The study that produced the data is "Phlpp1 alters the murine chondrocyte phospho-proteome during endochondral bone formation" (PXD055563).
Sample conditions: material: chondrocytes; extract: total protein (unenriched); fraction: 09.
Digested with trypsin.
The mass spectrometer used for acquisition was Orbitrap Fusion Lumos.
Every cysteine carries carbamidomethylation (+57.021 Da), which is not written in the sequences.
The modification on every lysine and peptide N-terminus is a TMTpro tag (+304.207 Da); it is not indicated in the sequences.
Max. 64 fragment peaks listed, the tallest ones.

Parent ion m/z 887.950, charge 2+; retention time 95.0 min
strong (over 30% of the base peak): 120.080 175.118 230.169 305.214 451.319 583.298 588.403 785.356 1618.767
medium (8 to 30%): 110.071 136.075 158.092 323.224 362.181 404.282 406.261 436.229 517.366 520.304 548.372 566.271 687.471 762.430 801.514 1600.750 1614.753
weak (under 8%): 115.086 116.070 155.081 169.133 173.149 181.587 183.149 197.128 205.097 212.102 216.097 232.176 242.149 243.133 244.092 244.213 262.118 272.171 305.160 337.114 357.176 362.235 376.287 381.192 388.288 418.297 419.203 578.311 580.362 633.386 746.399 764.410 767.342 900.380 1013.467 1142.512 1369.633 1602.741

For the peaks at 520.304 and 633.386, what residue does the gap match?
Spacing 113.082 -> leucine or isoleucine (L/I), residue mass 113.084.

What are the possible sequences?
1) TGGLEIDSDFGGFR, 99%

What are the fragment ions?
175.12	y1+
436.23	y4+
583.30	y5+
785.36	y7+
900.38	y8+
1013.47	y9+
1142.51	y10+
1369.63	y13+
406.26	b1+
520.30	b3+
633.39	b4+
762.43	b5+
158.09	y1-NH3+
305.16	y2-NH3+
362.18	y3-NH3+
419.20	y4-NH3+
566.27	y5-NH3+
767.34	y7-H2O+
205.10	int. FG
243.13	int. LE
262.12	int. FGG
357.18	int. GGLE
120.08	imm(F)
305.21	whole tag